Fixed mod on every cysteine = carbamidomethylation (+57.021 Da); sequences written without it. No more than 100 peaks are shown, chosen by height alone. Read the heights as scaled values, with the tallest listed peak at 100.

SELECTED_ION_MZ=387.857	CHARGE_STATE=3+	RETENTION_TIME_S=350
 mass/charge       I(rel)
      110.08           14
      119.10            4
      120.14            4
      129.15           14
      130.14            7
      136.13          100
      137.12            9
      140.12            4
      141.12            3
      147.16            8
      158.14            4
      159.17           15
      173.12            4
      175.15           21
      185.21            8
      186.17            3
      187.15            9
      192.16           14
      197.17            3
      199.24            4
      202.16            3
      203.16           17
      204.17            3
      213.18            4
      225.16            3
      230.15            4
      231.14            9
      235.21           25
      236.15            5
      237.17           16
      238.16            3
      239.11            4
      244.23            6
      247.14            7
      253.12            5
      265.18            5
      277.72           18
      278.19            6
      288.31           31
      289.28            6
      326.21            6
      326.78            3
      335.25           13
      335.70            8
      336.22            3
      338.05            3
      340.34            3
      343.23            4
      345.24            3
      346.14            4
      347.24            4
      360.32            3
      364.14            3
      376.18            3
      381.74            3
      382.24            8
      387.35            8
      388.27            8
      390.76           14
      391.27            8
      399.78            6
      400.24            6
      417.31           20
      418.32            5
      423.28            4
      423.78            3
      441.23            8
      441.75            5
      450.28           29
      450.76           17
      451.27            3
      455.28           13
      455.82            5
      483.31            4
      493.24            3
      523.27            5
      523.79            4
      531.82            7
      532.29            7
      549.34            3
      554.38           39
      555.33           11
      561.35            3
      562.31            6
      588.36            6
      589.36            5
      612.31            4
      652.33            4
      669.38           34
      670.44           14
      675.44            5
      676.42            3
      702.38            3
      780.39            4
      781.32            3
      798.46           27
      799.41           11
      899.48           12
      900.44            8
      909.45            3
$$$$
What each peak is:
110.08 imm H
136.13 imm Y
175.15 y1
235.21 a2
277.72 y4++
288.31 y2
335.25 y5++
382.24 precursor-H2O+++
390.76 y6-H2O++
399.78 y6++
417.31 y3
418.32 y3 isotope
441.23 y7-H2O++
450.28 y7++
493.24 b4
531.82 y8++
554.38 y4
555.33 y4 isotope
669.38 y5
670.44 y5 isotope
798.46 y6
799.41 y6 isotope
899.48 y7
900.44 y7 isotope
Peptide candidates:
* VYTEDHEIR (99%)
Modified residues: none
Calculated mass: 1160.5462 Da
Intensity explained: 53%
From protein: Uncharacterized protein (Nmar_1462, A9A3U6)
Residues: 54-62
Precursor neutral mass: 1160.549 Da

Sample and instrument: Sample: Nitrosopumilus maritimus SCM1. The sample: strain: SCM1; material: whole cells; medium: trace metal clean medium with 1 mM ammonia. The protease here was trypsin. Instrument | Orbitrap Fusion. MS2 resolution: low (0.5 m/z tolerance).